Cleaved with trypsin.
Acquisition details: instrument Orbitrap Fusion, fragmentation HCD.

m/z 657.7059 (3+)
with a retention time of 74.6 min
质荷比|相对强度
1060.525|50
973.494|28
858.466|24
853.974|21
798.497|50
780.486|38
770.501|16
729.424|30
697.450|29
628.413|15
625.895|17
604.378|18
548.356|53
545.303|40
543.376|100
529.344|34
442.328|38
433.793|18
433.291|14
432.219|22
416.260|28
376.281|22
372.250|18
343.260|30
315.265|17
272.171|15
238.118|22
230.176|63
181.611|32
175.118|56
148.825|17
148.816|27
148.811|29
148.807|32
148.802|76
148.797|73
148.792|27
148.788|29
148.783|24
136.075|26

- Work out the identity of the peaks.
  * 175.118 = y1
* 432.219 = y3
* 545.303 = y4
* 697.450 = b5
* 729.424 = y6
* 770.501 = a6
* 780.486 = b6-18
* 798.497 = b6
* 858.466 = y7
* 973.494 = y8
* 1060.525 = y9

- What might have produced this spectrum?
  [TMT6plex]-IVTPGTISDEALLQER
Confidence: high

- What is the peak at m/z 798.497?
  The peak at m/z 798.497 is assigned to b6, which represents the first 6 residues (IVTPGT), charge 1+.

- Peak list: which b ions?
  b5 and b6.

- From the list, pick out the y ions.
  y1, y3, y4, y6, y7, y8 and y9.